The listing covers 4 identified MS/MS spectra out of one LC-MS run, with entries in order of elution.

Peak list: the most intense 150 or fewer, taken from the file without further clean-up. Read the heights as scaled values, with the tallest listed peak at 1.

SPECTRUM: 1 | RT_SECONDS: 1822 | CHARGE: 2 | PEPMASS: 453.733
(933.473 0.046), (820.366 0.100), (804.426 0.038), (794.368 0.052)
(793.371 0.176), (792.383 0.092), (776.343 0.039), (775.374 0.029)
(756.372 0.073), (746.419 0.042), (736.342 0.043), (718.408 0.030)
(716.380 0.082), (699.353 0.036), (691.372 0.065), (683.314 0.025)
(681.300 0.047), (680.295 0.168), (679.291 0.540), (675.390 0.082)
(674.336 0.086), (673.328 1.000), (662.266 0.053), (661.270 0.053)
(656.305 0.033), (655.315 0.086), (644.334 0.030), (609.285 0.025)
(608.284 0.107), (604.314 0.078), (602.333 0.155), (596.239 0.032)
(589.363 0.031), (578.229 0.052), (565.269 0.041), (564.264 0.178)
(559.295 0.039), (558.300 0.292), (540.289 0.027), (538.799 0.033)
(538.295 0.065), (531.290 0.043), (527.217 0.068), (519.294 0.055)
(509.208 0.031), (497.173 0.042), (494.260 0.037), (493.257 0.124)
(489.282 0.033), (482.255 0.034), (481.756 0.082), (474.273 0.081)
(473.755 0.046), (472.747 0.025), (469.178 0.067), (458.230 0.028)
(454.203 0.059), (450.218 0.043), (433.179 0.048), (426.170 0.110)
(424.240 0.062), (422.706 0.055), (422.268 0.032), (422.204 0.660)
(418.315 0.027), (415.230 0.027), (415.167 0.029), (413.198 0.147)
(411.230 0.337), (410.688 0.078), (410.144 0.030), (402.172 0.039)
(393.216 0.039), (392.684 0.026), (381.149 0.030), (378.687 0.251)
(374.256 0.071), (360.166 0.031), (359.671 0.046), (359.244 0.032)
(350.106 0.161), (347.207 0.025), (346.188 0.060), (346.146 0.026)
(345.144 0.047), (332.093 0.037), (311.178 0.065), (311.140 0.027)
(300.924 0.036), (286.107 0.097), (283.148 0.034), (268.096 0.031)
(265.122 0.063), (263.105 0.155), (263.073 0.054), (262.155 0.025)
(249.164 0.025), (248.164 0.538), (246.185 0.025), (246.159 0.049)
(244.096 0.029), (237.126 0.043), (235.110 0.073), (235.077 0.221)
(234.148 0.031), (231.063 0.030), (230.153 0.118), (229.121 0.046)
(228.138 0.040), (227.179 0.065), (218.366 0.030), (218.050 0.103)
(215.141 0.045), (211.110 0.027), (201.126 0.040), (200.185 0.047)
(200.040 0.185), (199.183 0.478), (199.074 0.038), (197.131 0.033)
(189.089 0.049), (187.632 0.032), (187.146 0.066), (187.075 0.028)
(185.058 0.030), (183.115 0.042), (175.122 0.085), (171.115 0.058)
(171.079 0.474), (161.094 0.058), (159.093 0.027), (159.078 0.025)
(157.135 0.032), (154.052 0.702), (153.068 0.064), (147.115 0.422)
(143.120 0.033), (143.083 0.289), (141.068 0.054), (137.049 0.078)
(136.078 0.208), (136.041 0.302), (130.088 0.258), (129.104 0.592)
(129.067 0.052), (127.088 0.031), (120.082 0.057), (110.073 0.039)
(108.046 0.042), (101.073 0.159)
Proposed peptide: LGQDFGNR (good)
Mods: none
Elemental formula: C38H59N13O13
Intensity explained: 7%
Explained peaks: 101.07 -> imm. Q, 120.08 -> imm. F, 143.12 -> a2, 171.12 -> b2, 175.12 -> y1, 346.19 -> y3, 359.67 -> y6-H2O++, 360.17 -> y6-NH3++, 493.26 -> y4, 494.26 -> y4 isotope, 608.28 -> y5, 609.29 -> y5 isotope, 736.34 -> y6, 776.34 -> y7-NH3, 793.37 -> y7, 794.37 -> y7 isotope
Looks chimeric with: SM(+15.99)DFYTK/2 at m/z 454.20, with 147.12 -> y1, 235.08 -> b2, 248.16 -> y2, 350.11 -> b3, 411.23 -> y3, 497.17 -> b4, 558.30 -> y4, 673.33 -> y5, 820.37 -> y6

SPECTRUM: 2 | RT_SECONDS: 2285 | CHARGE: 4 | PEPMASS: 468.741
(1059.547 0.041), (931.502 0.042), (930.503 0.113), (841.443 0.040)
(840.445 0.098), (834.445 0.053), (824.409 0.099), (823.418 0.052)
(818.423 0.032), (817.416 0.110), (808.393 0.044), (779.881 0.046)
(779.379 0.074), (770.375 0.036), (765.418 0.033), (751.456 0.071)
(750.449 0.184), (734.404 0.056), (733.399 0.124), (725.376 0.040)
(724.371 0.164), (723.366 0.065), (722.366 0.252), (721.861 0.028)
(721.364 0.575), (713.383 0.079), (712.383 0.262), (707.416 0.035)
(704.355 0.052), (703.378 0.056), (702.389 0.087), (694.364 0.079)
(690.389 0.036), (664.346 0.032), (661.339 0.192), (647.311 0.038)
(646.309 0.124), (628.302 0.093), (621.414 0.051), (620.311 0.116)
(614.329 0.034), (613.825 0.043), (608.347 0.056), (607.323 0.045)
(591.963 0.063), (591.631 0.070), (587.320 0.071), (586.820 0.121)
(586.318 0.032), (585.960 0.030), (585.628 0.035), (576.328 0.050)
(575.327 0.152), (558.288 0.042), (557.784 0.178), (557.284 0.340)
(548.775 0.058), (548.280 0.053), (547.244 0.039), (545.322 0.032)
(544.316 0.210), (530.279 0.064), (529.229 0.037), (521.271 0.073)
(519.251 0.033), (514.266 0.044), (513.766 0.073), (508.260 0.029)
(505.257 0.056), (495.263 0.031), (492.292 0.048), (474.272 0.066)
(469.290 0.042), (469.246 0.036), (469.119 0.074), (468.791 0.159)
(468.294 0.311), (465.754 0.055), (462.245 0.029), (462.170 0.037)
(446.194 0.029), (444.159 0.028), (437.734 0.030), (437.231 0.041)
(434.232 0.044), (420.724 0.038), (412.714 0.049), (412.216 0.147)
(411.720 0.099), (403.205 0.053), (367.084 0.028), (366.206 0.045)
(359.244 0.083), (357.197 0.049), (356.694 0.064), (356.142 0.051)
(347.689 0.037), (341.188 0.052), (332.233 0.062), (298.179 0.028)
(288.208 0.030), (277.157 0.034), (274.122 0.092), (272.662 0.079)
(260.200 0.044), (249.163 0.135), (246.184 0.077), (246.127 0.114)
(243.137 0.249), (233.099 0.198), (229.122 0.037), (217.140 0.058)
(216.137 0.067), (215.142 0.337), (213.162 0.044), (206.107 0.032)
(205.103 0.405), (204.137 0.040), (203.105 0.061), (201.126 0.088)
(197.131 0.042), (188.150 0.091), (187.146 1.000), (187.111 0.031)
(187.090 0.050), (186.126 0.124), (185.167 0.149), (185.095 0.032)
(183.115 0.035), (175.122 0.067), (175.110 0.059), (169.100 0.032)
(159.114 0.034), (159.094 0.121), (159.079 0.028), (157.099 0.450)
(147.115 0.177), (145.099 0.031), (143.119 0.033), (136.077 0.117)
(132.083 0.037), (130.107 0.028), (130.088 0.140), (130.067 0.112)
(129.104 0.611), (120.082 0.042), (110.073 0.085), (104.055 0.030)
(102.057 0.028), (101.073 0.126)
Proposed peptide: VSKDDTLSWQHTDAIR (firm)
Mods: none
Elemental formula: C80H126N24O28
Intensity explained: 25%
Explained peaks: 101.07 -> imm. Q, 110.07 -> imm. H, 159.09 -> imm. W, 159.11 -> a2, 169.10 -> b2-H2O, 175.12 -> y1, 187.11 -> b2, 288.21 -> y2, 298.18 -> b3-NH3, 347.69 -> y6-H2O++, 356.69 -> y6++, 357.20 -> y6++ isotope, 359.24 -> y3, 411.72 -> y7-H2O++, 412.22 -> y7-NH3++, 412.71 -> y7-NH3++ isotope, 420.72 -> y7++, 446.19 -> internal SKDD, 474.27 -> y4, 505.26 -> y8-NH3++, 513.77 -> y8++, 514.27 -> y8++ isotope, 548.28 -> y9-H2O++, 548.78 -> y9-NH3++, 557.28 -> y9++, 557.78 -> y9++ isotope, 558.29 -> y9++ 2nd isotope, 575.33 -> y5, 576.33 -> y5 isotope, 591.63 -> y15+++, 591.96 -> y15+++ isotope, 613.83 -> y10++, 614.33 -> y10++ isotope, 628.30 -> b6-H2O, 646.31 -> b6, 647.31 -> b6 isotope, 664.35 -> y11++, 694.36 -> y6-H2O, 712.38 -> y6, 713.38 -> y6 isotope, 770.38 -> y13-H2O++, 779.38 -> y13++, 779.88 -> y13++ isotope, 823.42 -> y7-NH3, 840.45 -> y7, 841.44 -> y7 isotope
Looks chimeric with: TINDTMLK/2 at m/z 468.25, with 147.12 -> y1, 215.14 -> b2, 260.20 -> y2, 492.29 -> y4, 607.32 -> y5, 721.36 -> y6, 834.45 -> y7

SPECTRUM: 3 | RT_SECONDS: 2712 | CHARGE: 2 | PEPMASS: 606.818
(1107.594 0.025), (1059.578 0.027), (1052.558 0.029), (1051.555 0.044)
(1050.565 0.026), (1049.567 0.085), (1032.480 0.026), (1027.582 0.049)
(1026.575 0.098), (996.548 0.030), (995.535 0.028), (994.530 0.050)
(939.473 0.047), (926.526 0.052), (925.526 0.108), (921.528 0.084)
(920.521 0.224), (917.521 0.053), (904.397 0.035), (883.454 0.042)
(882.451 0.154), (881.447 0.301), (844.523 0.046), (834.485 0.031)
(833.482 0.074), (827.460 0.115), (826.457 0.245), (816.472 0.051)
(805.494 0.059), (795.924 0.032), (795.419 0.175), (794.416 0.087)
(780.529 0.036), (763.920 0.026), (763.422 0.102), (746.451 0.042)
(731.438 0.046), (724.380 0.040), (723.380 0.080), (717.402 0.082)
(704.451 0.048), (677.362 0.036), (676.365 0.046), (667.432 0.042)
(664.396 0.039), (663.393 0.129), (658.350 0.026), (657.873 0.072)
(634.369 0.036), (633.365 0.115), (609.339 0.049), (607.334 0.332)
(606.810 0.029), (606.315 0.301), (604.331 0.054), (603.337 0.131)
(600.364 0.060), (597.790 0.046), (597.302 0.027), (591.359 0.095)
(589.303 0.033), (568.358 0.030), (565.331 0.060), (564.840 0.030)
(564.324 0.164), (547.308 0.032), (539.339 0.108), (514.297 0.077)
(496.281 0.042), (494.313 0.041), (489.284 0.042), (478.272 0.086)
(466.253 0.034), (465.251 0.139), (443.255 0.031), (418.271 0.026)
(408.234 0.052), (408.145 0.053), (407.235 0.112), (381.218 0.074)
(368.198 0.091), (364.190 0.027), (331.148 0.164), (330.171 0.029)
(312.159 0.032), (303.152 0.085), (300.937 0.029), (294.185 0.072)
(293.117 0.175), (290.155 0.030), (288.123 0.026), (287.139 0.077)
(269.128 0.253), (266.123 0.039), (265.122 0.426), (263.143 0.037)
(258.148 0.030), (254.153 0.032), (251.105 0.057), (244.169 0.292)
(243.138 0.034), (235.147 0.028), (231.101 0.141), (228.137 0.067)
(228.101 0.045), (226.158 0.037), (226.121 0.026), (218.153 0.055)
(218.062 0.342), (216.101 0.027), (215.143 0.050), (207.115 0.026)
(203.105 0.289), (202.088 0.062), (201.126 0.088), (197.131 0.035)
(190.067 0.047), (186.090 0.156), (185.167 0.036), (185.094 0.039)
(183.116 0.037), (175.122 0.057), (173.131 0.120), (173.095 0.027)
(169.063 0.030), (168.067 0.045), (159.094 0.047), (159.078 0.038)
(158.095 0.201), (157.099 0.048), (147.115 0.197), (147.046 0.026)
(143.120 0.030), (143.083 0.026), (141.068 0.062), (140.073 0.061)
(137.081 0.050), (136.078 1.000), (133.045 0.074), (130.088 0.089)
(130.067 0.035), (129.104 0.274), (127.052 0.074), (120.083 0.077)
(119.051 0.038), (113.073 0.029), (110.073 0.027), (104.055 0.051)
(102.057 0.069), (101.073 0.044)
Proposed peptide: YEDTLIAYPK (firm)
Mods: none
Elemental formula: C57H85N11O18
Intensity explained: 28%
Explained peaks: 102.06 -> imm. E, 129.10 -> y1-H2O, 130.09 -> y1-NH3, 136.08 -> imm. Y, 137.08 -> imm. Y isotope, 147.12 -> y1, 226.16 -> y2-H2O, 244.17 -> y2, 265.12 -> a2, 266.12 -> a2 isotope, 293.12 -> b2, 312.16 -> internal DTL-H2O, 330.17 -> internal DTL, 407.24 -> y3, 408.15 -> b3, 443.26 -> internal DTLI, 478.27 -> y4, 591.36 -> y5, 805.49 -> y7, 920.52 -> y8, 921.53 -> y8 isotope, 1049.57 -> y9, 1050.57 -> y9 isotope

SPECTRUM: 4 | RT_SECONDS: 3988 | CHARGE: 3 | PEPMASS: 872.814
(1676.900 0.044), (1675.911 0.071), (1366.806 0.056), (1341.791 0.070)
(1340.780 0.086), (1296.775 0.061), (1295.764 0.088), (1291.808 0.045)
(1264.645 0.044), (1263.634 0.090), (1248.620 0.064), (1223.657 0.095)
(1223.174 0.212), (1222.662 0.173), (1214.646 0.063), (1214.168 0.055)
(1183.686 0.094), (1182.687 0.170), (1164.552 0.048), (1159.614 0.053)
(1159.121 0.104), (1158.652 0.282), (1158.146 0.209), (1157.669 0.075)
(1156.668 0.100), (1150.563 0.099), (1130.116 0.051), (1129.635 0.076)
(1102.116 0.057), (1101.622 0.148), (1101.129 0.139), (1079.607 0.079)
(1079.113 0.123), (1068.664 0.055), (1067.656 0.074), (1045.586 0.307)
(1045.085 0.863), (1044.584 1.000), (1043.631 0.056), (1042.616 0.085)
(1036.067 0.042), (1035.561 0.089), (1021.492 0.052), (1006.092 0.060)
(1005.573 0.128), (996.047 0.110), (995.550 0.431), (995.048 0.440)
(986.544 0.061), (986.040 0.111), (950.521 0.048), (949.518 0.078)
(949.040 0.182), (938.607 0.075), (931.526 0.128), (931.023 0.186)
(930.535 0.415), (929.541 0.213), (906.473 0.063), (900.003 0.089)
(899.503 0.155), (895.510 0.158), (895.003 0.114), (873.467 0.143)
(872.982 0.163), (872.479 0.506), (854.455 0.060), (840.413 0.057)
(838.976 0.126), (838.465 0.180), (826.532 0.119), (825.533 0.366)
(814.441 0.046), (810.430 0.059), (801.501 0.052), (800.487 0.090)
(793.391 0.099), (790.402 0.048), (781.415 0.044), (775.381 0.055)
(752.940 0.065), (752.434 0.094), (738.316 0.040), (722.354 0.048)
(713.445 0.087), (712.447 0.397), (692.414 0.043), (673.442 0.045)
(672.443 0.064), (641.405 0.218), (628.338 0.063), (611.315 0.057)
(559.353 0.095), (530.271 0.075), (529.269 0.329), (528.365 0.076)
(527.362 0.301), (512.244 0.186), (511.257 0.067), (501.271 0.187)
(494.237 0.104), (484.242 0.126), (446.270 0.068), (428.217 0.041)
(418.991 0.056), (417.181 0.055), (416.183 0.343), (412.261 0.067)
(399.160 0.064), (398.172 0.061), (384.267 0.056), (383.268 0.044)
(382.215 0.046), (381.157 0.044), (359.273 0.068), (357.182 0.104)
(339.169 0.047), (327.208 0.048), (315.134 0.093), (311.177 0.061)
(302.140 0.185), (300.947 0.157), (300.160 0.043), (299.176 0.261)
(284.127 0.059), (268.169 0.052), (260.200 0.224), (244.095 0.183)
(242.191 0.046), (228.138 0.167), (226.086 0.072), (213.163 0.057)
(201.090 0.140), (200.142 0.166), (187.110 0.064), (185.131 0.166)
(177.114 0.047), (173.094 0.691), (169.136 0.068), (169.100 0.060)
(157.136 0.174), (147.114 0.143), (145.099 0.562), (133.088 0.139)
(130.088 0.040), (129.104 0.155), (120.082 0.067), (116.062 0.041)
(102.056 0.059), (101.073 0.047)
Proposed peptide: TAENIVEALGDHAIDEIIANPAVLK (firm)
Mods: none
Elemental formula: C115H190N30O39
Intensity explained: 69%
Explained peaks: 102.06 -> imm. E, 129.10 -> y1-H2O, 130.09 -> y1-NH3, 145.10 -> a2, 147.11 -> y1, 157.14 -> internal AL-CO, 169.10 -> internal PA, 173.09 -> b2, 185.13 -> internal AL, 200.14 -> internal NI-CO, 201.09 -> internal AE, 213.16 -> internal IV, 226.09 -> internal EN-H2O, 228.14 -> internal NI, 242.19 -> y2-H2O, 244.10 -> internal EN, 260.20 -> y2, 268.17 -> internal PAV, 284.13 -> b3-H2O, 299.18 -> internal IAN, 300.16 -> internal VEA, 302.14 -> b3, 315.13 -> internal AEN, 327.21 -> internal NIV, 339.17 -> internal ENI-H2O, 357.18 -> internal ENI, 359.27 -> y3, 381.16 -> internal GDHA, 382.22 -> internal NPAV, 398.17 -> b4-H2O, 399.16 -> b4-NH3, 412.26 -> internal IIAN, 416.18 -> b4, 428.22 -> internal AENI, 501.27 -> a5, 511.26 -> b5-H2O, 512.24 -> b5-NH3, 527.36 -> y5, 528.37 -> y5 isotope, 529.27 -> b5, 530.27 -> b5 isotope, 611.32 -> b6-NH3, 628.34 -> b6, 641.41 -> y6, 712.45 -> y7, 713.45 -> y7 isotope, 752.43 -> y14++, 752.94 -> y14++ isotope, 775.38 -> b15++, 825.53 -> y8, 826.53 -> y8 isotope, 838.47 -> y16++, 895.00 -> y17++, 895.51 -> y17++ isotope, 930.54 -> y18++, 938.61 -> y9, 986.04 -> y19-H2O++, 986.54 -> y19-H2O++ isotope, 995.05 -> y19++, 995.55 -> y19++ isotope, 996.05 -> y19++ 2nd isotope, 1044.58 -> y20++, 1045.09 -> y20++ isotope, 1045.59 -> y20++ 2nd isotope, 1067.66 -> y10, 1068.66 -> y10 isotope, 1101.13 -> y21++, 1101.62 -> y21++ isotope, 1102.12 -> y21++ 2nd isotope, 1158.15 -> y22++, 1158.65 -> y22++ isotope, 1182.69 -> y11, 1183.69 -> y11 isotope, 1214.17 -> y23-NH3++, 1222.66 -> y23++, 1223.17 -> y23++ isotope, 1295.76 -> y12, 1296.78 -> y12 isotope, 1366.81 -> y13, 1675.91 -> y16, 1676.90 -> y16 isotope

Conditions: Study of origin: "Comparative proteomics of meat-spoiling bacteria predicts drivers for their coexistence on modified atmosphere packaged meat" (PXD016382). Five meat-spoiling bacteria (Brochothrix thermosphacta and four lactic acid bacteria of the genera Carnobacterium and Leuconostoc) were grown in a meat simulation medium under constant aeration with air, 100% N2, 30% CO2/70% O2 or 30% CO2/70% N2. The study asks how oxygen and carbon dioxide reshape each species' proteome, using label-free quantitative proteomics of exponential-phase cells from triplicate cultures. Conditions of this sample: material: bacterial cells; medium: meat simulation medium; time: exponential growth phase. The digestion used trypsin. Measured on Q Exactive HF-X (HCD).